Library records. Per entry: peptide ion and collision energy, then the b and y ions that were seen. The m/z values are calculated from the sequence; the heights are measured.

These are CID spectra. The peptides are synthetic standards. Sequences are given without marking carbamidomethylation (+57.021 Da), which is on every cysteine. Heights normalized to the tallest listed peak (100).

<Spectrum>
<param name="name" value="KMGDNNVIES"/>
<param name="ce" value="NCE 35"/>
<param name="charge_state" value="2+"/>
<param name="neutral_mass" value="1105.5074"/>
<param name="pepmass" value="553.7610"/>
<mzs>235.09 260.14 317.16 348.18 380.18 432.19 436.72 447.24 501.24 546.23 561.29 660.28 675.33 759.35 790.36 847.38 872.43 978.42 1001.47</mzs>
<intensities>13 20 1 8 4 3 9 3 100 48 7 4 2 28 1 2 60 2 7</intensities>
<label>"y2" "b2" "b3" "y3" "b7^2" "b4" "b8^2" "y4" "b9^2" "b5" "y5" "b6" "y6" "b7" "y7" "y8" "b8" "y9" "b9"</label>
</Spectrum>

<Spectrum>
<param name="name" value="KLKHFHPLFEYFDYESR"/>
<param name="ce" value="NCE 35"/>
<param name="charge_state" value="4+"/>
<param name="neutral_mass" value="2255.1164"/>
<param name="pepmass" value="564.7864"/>
<mzs>169.78 175.12 196.10 242.19 254.17 262.15 277.63 296.84 334.54 335.15 370.28 391.19 396.24 408.68 480.93 490.21 501.31 507.34 529.95 554.26 568.30 622.65 628.27 629.62 639.36 654.41 665.66 669.28 672.32 684.81 710.01 720.89 733.34 791.47 794.43 816.35 851.94 875.40 888.52 933.47 943.93 979.42 1001.60 1041.51 1255.53</mzs>
<intensities>1 9 1 2 2 7 8 1 4 12 3 18 4 29 24 11 53 20 28 75 1 13 11 10 19 14 39 51 12 12 22 100 9 10 20 13 21 3 4 1 1 1 2 1 1</intensities>
<label>"b4^3" "y1" "y3^2" "b2" "b4^2" "y2" "y4^2" "b7^3" "b8^3" "y5^2" "b3" "y3" "b6^2" "y6^2" "b11^3" "y7^2" "b8^2" "b4" "b12^3" "y4" "b13^3" "b14^3" "y9^2" "y14^3" "b10^2" "b5" "b15^3" "y5" "y15^3" "y10^2" "y16^3" "b11^2" "y11^2" "b6" "b12^2" "y6" "b13^2" "y13^2" "b7" "b14^2" "y14^2" "y7" "b8" "b16^2" "y9"</label>
</Spectrum>

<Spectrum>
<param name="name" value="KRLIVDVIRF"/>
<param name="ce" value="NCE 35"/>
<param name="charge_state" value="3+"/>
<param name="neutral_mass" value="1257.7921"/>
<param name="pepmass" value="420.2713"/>
<mzs>143.11 166.09 199.65 218.14 256.19 267.67 285.20 305.72 322.19 325.19 363.24 374.72 398.29 412.77 431.26 435.27 469.31 487.81 511.37 534.34 547.36 565.86 610.44 649.37 725.47 748.44 824.54 974.60</mzs>
<intensities>1 5 2 1 3 16 1 26 18 6 52 9 2 14 1 92 2 1 16 59 9 10 12 100 7 8 1 1</intensities>
<label>"b2^2" "y1" "b3^2" "y3^2" "b4^2" "y4^2" "b2" "b5^2" "y2" "y5^2" "b6^2" "y6^2" "b3" "b7^2" "y7^2" "y3" "b8^2" "y8^2" "b4" "y4" "b9^2" "y9^2" "b5" "y5" "b6" "y6" "b7" "y8"</label>
</Spectrum>

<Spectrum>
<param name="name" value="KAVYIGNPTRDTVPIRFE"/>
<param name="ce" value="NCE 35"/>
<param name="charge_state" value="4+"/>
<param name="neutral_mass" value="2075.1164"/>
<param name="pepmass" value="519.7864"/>
<mzs>148.06 200.14 226.12 282.66 288.18 295.13 299.21 316.69 331.19 367.55 373.71 380.72 405.89 422.24 431.25 439.57 444.24 451.23 462.27 472.59 472.76 482.26 501.26 504.94 542.64 550.81 564.31 575.36 593.31 594.67 608.33 617.33 626.34 632.38 643.70 650.01 658.85 661.37 665.86 708.39 722.88 746.42 751.39 756.91 760.44 843.47 889.47 891.50 944.52 976.51 1233.66</mzs>
<intensities>1 1 1 1 1 1 1 1 84 1 3 1 1 1 1 15 6 3 1 14 14 1 1 1 1 1 3 2 1 1 1 1 1 2 2 26 27 72 12 100 1 2 1 1 1 1 1 1 1 1 1</intensities>
<label>"y1" "b2" "y3^2" "y4^2" "b5^2" "y2" "b3" "b6^2" "y5^2" "b10^3" "b7^2" "y6^2" "b11^3" "b8^2" "y7^2" "b12^3" "y11^3" "y3" "b4" "b13^3" "b9^2" "y12^3" "y13^3" "b14^3" "b15^3" "b10^2" "y4" "b5" "y15^3" "b16^3" "b11^2" "y10^2" "y16^3" "b6" "b17^3" "y17^3" "b12^2" "y5" "y11^2" "b13^2" "y12^2" "b7" "y13^2" "b14^2" "y6" "b8" "y15^2" "b16^2" "b9" "y8" "y10"</label>
</Spectrum>

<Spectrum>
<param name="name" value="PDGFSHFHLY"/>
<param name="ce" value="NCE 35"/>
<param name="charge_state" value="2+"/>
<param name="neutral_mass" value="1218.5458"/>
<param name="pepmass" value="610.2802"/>
<mzs>182.08 213.09 270.11 295.17 321.14 358.68 394.67 402.20 417.18 432.22 463.20 504.21 504.24 519.74 561.75 579.29 641.27 716.35 788.34 803.38 925.40 950.45 1007.47 1038.48 1122.50</mzs>
<intensities>2 4 2 10 1 1 1 1 4 7 28 33 33 100 8 13 7 5 7 11 19 2 9 2 3</intensities>
<label>"y1" "b2" "b3" "y2" "b6^2" "y5^2" "b7^2" "y6^2" "b4" "y3" "b8^2" "b5" "y8^2" "b9^2" "y9^2" "y4" "b6" "y5" "b7" "y6" "b8" "y7" "y8" "b9" "y9"</label>
</Spectrum>

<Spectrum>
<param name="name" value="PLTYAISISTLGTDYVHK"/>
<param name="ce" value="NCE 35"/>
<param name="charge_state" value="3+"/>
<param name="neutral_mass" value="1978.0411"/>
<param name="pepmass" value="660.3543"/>
<mzs>192.12 211.14 284.17 312.19 331.17 381.69 383.24 410.20 466.75 475.26 517.27 546.29 546.30 560.79 617.33 659.38 660.84 661.33 717.39 746.41 752.90 762.38 819.40 834.44 859.49 884.96 916.98 932.48 946.52 1033.53 1047.57 1120.56 1160.66 1217.68 1233.65 1320.68 1433.75 1433.76 1596.82</mzs>
<intensities>1 4 3 4 1 1 2 4 7 2 5 17 17 5 9 1 1 1 11 5 13 11 57 19 4 100 6 17 3 4 1 6 1 1 1 2 1 1 1</intensities>
<label>"y3^2" "b2" "y2" "b3" "y5^2" "y6^2" "y3" "y7^2" "y8^2" "b4" "y9^2" "b5" "y4" "y10^2" "y11^2" "b6" "y12^2" "y5" "y13^2" "b7" "y14^2" "y6" "y7" "y15^2" "b8" "y16^2" "b17^2" "y8" "b9" "y9" "b10" "y10" "b11" "b12" "y11" "y12" "b14" "y13" "b15"</label>
</Spectrum>

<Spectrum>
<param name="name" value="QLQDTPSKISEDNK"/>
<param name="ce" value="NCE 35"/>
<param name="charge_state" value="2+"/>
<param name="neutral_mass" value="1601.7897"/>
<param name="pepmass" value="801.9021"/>
<mzs>242.15 261.16 370.21 376.18 417.22 449.74 485.24 505.23 506.28 509.26 549.79 559.79 586.28 592.26 614.31 617.30 681.33 705.34 728.85 770.37 833.44 898.46 920.47 1011.55 1017.52 1098.58 1118.57 1227.62 1233.60 1342.65 1361.65 1456.69 1474.74</mzs>
<intensities>2 51 8 12 5 1 12 10 12 6 12 55 17 50 4 10 24 28 30 40 4 8 8 23 100 5 84 10 27 57 18 21 6</intensities>
<label>"b2" "y2" "b3" "y3" "y7^2" "b8^2" "b4" "y4" "b9^2" "y9^2" "b10^2" "y10^2" "b5" "y5" "b11^2" "y11^2" "y12^2" "y6" "b13^2" "b7" "y7" "b8" "y8" "b9" "y9" "b10" "y10" "b11" "y11" "b12" "y12" "b13" "y13"</label>
</Spectrum>

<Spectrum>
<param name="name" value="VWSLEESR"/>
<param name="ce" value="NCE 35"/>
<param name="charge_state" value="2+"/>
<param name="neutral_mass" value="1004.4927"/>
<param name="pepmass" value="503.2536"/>
<mzs>175.12 262.15 286.15 317.16 360.68 373.19 391.19 453.72 486.27 520.24 615.31 633.32 720.35 744.36 831.39 906.43</mzs>
<intensities>1 4 43 1 1 8 4 4 3 11 3 9 100 3 1 3</intensities>
<label>"y1" "y2" "b2" "y5^2" "y6^2" "b3" "y3" "y7^2" "b4" "y4" "b5" "y5" "y6" "b6" "b7" "y7"</label>
</Spectrum>

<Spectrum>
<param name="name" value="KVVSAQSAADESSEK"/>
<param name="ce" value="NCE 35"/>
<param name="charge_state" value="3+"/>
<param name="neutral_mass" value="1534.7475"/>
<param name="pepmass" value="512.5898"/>
<mzs>147.11 164.12 182.10 228.17 243.16 276.16 290.13 307.19 327.24 347.65 350.70 363.19 383.17 386.22 414.27 418.69 421.74 450.22 462.20 485.31 526.23 543.77 561.75 579.26 587.29 605.27 613.37 630.81 694.29 695.33 700.40 704.33 765.33 771.44 836.36 842.47 923.40 957.50 1051.45 1086.54</mzs>
<intensities>1 1 1 1 1 2 1 8 14 7 13 25 16 44 5 17 63 15 15 16 5 15 1 16 12 7 15 2 69 39 11 3 100 13 13 3 14 1 1 1</intensities>
<label>"y1" "b3^2" "y3^2" "b2" "b5^2" "y2" "y5^2" "b6^2" "b3" "y6^2" "b7^2" "y3" "y7^2" "b8^2" "b4" "y8^2" "b9^2" "y4" "y9^2" "b5" "y10^2" "b11^2" "y11^2" "y5" "b12^2" "y12^2" "b6" "b13^2" "y6" "b14^2" "b7" "y14^2" "y7" "b8" "y8" "b9" "y9" "b10" "y10" "b11"</label>
</Spectrum>

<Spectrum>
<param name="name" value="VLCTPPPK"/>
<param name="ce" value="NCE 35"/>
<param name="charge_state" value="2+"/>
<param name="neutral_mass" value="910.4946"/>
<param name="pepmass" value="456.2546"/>
<mzs>147.11 213.16 244.17 270.16 341.22 350.18 373.19 406.72 438.27 474.24 539.32 571.29 668.34 699.35 765.40 812.43</mzs>
<intensities>1 26 2 1 6 19 12 10 17 3 18 1 2 100 1 3</intensities>
<label>"y1" "b2" "y2" "y5^2" "y3" "y6^2" "b3" "y7^2" "y4" "b4" "y5" "b5" "b6" "y6" "b7" "y7"</label>
</Spectrum>

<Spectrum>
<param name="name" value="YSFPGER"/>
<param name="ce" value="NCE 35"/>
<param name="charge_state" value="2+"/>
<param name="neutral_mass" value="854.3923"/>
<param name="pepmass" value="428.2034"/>
<mzs>175.12 229.62 251.10 303.16 304.16 346.67 361.18 398.17 458.24 495.22 552.25 605.30 681.29 692.34</mzs>
<intensities>2 2 35 33 1 1 5 10 100 2 1 78 1 13</intensities>
<label>"y1" "y4^2" "b2" "y5^2" "y2" "y6^2" "y3" "b3" "y4" "b4" "b5" "y5" "b6" "y6"</label>
</Spectrum>

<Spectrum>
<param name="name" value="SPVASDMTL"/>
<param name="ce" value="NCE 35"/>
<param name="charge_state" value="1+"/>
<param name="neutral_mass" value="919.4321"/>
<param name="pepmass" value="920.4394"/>
<mzs>284.16 355.20 364.19 442.23 479.22 557.26 566.25 637.29 688.30 736.35 789.34 833.41</mzs>
<intensities>4 15 1 10 1 52 6 20 73 6 100 2</intensities>
<label>"b3" "b4" "y3" "b5" "y4" "b6" "y5" "y6" "b7" "y7" "b8" "y8"</label>
</Spectrum>